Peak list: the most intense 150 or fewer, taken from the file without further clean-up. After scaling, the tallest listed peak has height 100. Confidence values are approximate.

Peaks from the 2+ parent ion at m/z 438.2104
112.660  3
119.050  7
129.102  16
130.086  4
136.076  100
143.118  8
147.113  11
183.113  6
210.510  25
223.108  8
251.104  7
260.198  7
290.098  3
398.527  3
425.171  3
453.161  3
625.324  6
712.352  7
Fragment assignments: 136.08 Y immonium, 129.10 y1-H2O, 147.11 y1, 223.11 a2, 712.35 y6, 260.20 y2, 251.10 b2, 625.32 y5, 130.09 y1-NH3, 290.10 internal SSD, 453.16 b4, 425.17 a4
Peptide: YSSDYIK 0.99
Calculated monoisotopic mass: 874.4072 Da | Precursor mass error: -1.1 ppm | Organism: Bacillus subtilis | Observed mass: 874.406 Da | Order taken from the database: S3-D4

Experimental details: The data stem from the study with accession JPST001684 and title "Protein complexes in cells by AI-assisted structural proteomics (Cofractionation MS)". The sample under study is from Bacillus subtilis subsp. subtilis str. 168. Sample details: strain: 168. Cleaved with trypsin. Measurements were performed with Q Exactive as the instrument.